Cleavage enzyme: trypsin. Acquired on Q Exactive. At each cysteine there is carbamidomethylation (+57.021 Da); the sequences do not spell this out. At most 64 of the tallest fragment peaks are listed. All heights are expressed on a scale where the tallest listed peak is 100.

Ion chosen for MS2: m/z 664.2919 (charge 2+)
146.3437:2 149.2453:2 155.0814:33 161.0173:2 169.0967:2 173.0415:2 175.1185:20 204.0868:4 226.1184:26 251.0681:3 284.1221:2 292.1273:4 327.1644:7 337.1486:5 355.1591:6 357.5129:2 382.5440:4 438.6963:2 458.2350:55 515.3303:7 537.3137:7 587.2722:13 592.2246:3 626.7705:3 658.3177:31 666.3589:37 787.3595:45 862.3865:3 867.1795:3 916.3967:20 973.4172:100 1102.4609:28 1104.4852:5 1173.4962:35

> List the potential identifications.
1) GPAEGEEAEPADR (confident, 99%)

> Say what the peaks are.
b2 at 155.08; int PA at 169.10; y1 at 175.12; b3 at 226.12; int PAD at 284.12; a4 at 327.16; b4-H2O at 337.15; b4 at 355.16; y4 at 458.24; y5 at 587.27; y12-H2O²⁺ at 626.77; y6 at 658.32; y7 at 787.36; y8 at 916.40; y9 at 973.42; y10 at 1102.46; y11 at 1173.50

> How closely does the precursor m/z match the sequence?
The error is +0.3 ppm relative to the theoretical m/z of 664.2917.